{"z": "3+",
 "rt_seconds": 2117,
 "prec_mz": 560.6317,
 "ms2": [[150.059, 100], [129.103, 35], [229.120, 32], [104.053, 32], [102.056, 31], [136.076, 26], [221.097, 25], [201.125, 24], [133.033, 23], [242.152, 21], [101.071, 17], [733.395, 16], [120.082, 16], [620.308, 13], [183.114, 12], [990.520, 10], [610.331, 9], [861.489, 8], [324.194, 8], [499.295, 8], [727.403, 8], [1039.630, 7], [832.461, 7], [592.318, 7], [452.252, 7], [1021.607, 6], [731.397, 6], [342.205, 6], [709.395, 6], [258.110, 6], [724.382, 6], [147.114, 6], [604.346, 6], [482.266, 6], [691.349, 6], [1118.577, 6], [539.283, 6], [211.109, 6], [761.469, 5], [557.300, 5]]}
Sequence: EVIQSAVLKAYQEAM
Certainty: very strong, 99%
Alternatives: none
Modifications: none
Precursor error: +7.9 ppm
Share of listed intensity explained: 64%
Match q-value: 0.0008
Organism: Acididesulfobacillus acetoxydans
Neutral mass: 1678.873 Da
Order taken from the database: E1-V2, Q4-S5, A6-V7, L8-A10, Y11-E13
Fragment assignments: imm. Q = 101.071, a1+ = 102.056, imm. M = 104.053, imm. Y = 136.076, y1+ = 150.059, a2+ = 201.125, b2-H2O+ = 211.109, y2+ = 221.097, b2+ = 229.120, internal-IQ = 242.152, internal-QE = 258.110, b3-H2O+ = 324.194, b3+ = 342.205, b4-H2O+ = 452.252, b5-H2O+ = 539.283, b5+ = 557.300, b7-H2O+ = 709.395, b7+ = 727.403, b10-H2O+ = 1021.607, b10+ = 1039.630

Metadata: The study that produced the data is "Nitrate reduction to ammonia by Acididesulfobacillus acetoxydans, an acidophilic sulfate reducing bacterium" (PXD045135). The analysed material came from Acididesulfobacillus acetoxydans. Experimental condition: strain: DSM 29876; material: cells; medium: anoxic basal medium with glycerol and yeast extract; time: mid-exponential phase; treatment: sulfate as electron acceptor (20 mM sulfate). Protein cleavage by trypsin. The measurements used Orbitrap Exploris 480 as the mass spectrometer and HCD for fragmentation.